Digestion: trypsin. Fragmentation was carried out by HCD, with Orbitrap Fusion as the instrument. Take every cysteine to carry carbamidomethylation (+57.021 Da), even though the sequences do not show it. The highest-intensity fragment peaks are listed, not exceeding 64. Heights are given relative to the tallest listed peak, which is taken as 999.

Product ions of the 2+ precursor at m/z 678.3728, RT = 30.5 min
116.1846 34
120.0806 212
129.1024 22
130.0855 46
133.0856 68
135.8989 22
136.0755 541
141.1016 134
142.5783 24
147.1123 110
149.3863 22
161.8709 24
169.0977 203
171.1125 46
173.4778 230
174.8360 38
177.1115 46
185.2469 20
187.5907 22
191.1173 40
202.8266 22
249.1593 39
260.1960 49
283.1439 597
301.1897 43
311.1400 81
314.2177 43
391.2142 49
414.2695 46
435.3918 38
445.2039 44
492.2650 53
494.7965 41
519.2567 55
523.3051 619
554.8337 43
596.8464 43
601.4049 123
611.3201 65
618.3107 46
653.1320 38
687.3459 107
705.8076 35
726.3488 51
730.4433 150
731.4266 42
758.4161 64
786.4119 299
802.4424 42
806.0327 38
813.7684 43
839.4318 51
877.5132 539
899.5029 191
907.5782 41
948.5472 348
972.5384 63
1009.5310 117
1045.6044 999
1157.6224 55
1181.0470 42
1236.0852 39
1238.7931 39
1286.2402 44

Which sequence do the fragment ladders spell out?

The precursor's neutral mass is 1354.731 Da, given m/z 678.3728 and charge 2+.

Stepping through the y ions from the C-terminus, beginning from water plus a proton (19.018):
y1 147.1123: +128.0945 = K
y2 260.1960: +113.0837 = L/I
y? 601.4049: +341.2089 = an unread stretch
y? 730.4433: +129.0384 = E
y? 877.5132: +147.0699 = F
y? 948.5472: +71.0340 = A
y? 1045.6044: +97.0572 = P
The whole peptide (MH+) lies 310.13 above the last y ion, matching possibly F + Y (order not shown)

The steps fix [310.13]PAFE[341.2089]LK, where a mass stands for residues that they leave open. L = Leu or Ile.

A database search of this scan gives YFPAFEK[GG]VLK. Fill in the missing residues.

YF weighs 310.132, for the gap of 310.13.
K[GG]V weighs 341.206, for the gap of 341.2089.
Total: 1354.729 Da calculated, 1354.731 Da from the precursor.

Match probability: 99%
Interpreted peaks: 147.1123 [y1]; 260.1960 [y2]; 601.4049 [y4]; 730.4433 [y5]; 877.5132 [y6]; 948.5472 [y7]; 1045.6044 [y8]; 523.3051 [y8++]; 596.8464 [y9++]; 311.1400 [b2]; 129.1024 [y1-H2O]; 130.0855 [y1-NH3]; 283.1439 [a2]; 141.1016 [internal PA-CO]; 169.0977 [internal PA]; 519.2567 [internal FEK[GG]]; 687.3459 [internal PAFEK[GG]]; 786.4119 [internal PAFEK[GG]V]; 120.0806 [immonium F]; 136.0755 [immonium Y]